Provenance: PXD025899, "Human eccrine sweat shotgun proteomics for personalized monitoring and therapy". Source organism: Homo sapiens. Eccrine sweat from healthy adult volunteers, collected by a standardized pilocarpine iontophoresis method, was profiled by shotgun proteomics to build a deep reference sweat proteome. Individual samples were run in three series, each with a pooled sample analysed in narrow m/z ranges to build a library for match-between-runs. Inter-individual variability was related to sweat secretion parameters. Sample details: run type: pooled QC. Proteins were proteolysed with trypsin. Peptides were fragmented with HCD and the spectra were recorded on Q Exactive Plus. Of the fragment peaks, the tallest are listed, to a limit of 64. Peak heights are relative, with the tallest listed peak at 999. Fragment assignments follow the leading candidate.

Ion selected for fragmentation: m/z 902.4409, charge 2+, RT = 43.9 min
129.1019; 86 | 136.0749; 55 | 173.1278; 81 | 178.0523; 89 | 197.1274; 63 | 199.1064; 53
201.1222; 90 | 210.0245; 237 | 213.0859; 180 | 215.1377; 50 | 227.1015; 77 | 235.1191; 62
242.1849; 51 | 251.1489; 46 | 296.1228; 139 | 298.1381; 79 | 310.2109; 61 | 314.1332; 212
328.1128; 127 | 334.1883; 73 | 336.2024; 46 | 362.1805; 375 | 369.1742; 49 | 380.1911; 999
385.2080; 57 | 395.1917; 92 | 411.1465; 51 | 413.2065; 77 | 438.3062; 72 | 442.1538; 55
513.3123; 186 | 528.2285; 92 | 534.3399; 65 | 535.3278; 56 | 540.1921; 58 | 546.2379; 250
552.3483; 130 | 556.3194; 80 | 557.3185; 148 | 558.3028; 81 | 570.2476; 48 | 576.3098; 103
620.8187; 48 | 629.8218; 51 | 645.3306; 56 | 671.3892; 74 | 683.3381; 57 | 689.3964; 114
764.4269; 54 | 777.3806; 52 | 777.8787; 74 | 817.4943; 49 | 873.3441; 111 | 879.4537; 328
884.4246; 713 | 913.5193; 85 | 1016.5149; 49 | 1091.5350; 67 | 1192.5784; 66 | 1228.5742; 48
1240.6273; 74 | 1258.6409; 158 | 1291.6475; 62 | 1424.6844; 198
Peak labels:
173.1278 int TV-CO
197.1274 int PV
201.1222 int TV
213.0859 int PD
215.1377 a2
235.1191 int HP
242.1849 int LK
251.1489 int LH
296.1228 int PDT-H2O
310.2109 int PVL
314.1332 int PDT
328.1128 int PDD
334.1883 int HPV
362.1805 b3-H2O
380.1911 b3
438.3062 int PVLK
442.1538 int NPDD
528.2285 y5-H2O
540.1921 int PDDPD
546.2379 y5
552.3483 int PVLKN
558.3028 b5-H2O
576.3098 b5
620.8187 b11-H2O++
629.8218 b11++
671.3892 b6-H2O
689.3964 b6
777.3806 b14-H2O++
777.8787 b14-NH3++
817.4943 b7
873.3441 y8
913.5193 b8-H2O
1228.5742 y11
1240.6273 b11-H2O
1258.6409 b11
1424.6844 y13
Match: ELHPVLKNPDDPDTVD - high
Error: -0.8 ppm
Explained intensity: 60%
Protein match: Filaggrin-2 (FLG2, Q5D862)
Termini: one end was not made by the enzyme
Residues the ladder does not order: E1-H3, P4-V5, P9-D11, P12-D16